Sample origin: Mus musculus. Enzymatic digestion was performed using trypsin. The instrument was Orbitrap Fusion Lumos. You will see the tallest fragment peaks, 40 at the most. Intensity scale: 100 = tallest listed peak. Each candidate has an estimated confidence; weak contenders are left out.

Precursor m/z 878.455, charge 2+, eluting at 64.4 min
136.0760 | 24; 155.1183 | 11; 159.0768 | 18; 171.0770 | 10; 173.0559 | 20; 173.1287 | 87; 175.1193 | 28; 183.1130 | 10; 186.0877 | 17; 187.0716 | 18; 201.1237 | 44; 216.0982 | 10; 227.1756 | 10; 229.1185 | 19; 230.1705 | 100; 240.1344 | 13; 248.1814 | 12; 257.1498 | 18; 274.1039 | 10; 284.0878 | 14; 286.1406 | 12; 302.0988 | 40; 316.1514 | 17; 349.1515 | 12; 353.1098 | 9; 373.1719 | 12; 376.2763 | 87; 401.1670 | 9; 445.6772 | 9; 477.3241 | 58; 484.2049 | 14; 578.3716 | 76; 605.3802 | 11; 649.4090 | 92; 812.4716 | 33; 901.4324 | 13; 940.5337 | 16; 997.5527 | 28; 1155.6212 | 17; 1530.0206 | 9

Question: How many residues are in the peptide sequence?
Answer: The peptide has 15 residues.

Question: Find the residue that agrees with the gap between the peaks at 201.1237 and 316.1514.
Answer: Gap: 115.0277 | Match: aspartate (D) | Residue mass: 115.0269

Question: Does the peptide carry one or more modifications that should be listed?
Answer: Yes, record a TMT 6/10/11-plex tag on K15.

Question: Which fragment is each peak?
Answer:
* 376.2763 = y1
* 477.3241 = y2
* 578.3716 = y3
* 649.4090 = y4
* 812.4716 = y5
* 940.5337 = y6
* 997.5527 = y7
* 1155.6212 = y9
* 201.1237 = b2
* 316.1514 = b3
* 373.1719 = b4
* 183.1130 = b2-H2O
* 484.2049 = b5-H2O
* 173.1287 = a2
* 159.0768 = int. GT
* 173.0559 = int. DG
* 186.0877 = int. GQ
* 187.0716 = int. GE
* 216.0982 = int. GTG
* 229.1185 = int. LD
* 284.0878 = int. DGE-H2O
* 286.1406 = int. LDG
* 302.0988 = int. DGE
* 349.1515 = int. GQY
* 401.1670 = int. DGEV
* 136.0760 = immonium Y
* 230.1705 = tag ion

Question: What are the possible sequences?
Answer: SLDGEVGTGQYATTK[TMT6plex]
Match confidence: 0.99

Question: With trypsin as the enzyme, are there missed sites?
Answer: No.

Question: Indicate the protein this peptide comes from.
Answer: Isoform 7 of Band 4.1-like protein 3 (Epb41l3, Q9WV92-7), residues 451 to 465 (other genes whose proteins hold it: 1).

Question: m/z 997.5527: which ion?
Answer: It is y7 at m/z 997.5527: the last 7 residues (GQYATTK), charge 1+.